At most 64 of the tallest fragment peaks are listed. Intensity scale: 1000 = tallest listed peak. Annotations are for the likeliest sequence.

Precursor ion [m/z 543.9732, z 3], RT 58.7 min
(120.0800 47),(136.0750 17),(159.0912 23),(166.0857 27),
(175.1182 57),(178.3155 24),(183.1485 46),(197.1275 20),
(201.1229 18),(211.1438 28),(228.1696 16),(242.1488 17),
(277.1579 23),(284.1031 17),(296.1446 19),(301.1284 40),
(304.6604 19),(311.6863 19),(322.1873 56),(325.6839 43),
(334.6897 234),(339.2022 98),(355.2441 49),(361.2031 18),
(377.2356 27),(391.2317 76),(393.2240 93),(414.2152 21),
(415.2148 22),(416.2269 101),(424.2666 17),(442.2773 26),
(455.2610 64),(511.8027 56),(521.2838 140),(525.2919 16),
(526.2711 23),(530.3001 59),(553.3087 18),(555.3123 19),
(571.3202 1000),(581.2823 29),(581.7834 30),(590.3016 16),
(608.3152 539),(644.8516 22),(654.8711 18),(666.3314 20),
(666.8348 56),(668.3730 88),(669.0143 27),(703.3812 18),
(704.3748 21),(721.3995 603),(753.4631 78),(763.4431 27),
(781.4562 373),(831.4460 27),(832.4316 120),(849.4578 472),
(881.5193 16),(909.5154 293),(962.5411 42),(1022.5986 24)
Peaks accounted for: 175.1182 = y_1 +R | 322.1873 = y_2 +F | 393.2240 = y_3 +A | 521.2838 = y_4 +Q | 608.3152 = y_5 +S | 304.6604 = y_5(2+) | 721.3995 = y_6 +L | 361.2031 = y_6(2+) | 849.4578 = y_7 +Q | 962.5411 = y_8 +L | 530.3001 = y_9(2+) +P | 355.2441 = b_3 +RVV | 442.2773 = b_4 +S | 571.3202 = b_5 +E | 668.3730 = b_6 +P | 334.6897 = b_6(2+) | 781.4562 = b_7 +L | 391.2317 = b_7(2+) | 909.5154 = b_8 +Q | 455.2610 = b_8(2+) | 1022.5986 = b_9 +L | 511.8027 = b_9(2+) | 654.8711 = b_12(2+) +SQA | 590.3016 = y_5-18 | 296.1446 = y_5-17(2+) | 703.3812 = y_6-18 | 704.3748 = y_6-17 | 831.4460 = y_7-18 | 832.4316 = y_7-17 | 416.2269 = y_7-18(2+) | 120.0800 = b_2-17(2+) | 424.2666 = b_4-18 | 553.3087 = b_5-18 | 277.1579 = b_5-18(2+) | 325.6839 = b_6-18(2+) | 763.4431 = b_7-18 | 753.4631 = a_7 | 881.5193 = a_8 | 183.1485 = int(PL-28) | 201.1229 = int(LS) | 211.1438 = int(PL) | 242.1488 = int(LQ) | 339.2022 = int(PLQ)
Peptide matches:
1. RVVSEPLQLSQAFR 99%
Modifications: none; Formula: C72H120N22O21; Theoretical neutral mass: 1628.8998 Da; Precursor error: -1.3 ppm; Explained intensity: 91%; Cleavages seen: 11 of 13; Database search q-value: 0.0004; Precursor neutral mass: 1628.898 Da; Order not shown by the fragments: R1-V3

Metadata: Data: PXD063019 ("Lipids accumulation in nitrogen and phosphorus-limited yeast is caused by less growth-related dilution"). Species in the dataset: Yarrowia lipolytica and Rhodotorula toruloides. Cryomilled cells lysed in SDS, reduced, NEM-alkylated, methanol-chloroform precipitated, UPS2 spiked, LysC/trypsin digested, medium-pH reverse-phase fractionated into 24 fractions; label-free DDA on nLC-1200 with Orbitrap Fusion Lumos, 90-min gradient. Digest: trypsin. Ion dissociation was performed by HCD.